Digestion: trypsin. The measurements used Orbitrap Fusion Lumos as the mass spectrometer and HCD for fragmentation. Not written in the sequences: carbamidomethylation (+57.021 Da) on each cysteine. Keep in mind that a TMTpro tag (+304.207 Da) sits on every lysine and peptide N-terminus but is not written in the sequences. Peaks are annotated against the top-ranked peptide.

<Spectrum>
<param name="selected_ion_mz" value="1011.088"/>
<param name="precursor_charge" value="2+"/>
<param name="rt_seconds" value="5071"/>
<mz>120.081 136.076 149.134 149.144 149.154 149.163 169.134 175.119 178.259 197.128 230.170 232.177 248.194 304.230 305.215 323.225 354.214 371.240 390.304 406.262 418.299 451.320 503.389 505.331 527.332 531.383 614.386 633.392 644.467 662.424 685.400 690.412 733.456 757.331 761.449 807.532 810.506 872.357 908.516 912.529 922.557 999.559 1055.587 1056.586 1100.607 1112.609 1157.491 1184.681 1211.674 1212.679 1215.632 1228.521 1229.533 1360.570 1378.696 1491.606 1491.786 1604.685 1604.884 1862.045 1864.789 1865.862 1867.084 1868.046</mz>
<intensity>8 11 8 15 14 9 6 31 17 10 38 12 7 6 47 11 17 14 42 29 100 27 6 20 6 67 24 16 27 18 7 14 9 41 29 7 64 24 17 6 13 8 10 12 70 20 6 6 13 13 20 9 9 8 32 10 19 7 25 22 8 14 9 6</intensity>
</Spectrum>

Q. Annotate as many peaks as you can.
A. {"451.320": "y1+ +K", "614.386": "y2+ +Y", "810.506": "y4+ +PV", "406.262": "b1+ +T", "505.331": "b2+ +V", "633.392": "b3+ +Q", "690.412": "b4+ +G", "761.449": "b5+ +A", "908.516": "b6+ +F", "1055.587": "b7+ +F", "1112.609": "b8+ +G", "1211.674": "b9+ +V", "733.456": "a5+", "120.081": "imm. F", "136.076": "imm. Y", "305.215": "tag ion", "1056.586": "b7+ isotope", "1212.679": "b9+ isotope"}

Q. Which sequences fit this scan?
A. TVQGAFFGVPVYK, probability 99%

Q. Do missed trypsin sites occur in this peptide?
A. None.

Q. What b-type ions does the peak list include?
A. b1, b2, b3, b4, b5, b6, b7, b8 and b9.

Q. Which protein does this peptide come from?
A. Pregnancy zone protein (Pzp, Q61838), residues 625 to 637.

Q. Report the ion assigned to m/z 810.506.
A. Ion: y4+. m/z: 810.506. Corresponds to the last 4 residues (PVYK), charge 1+.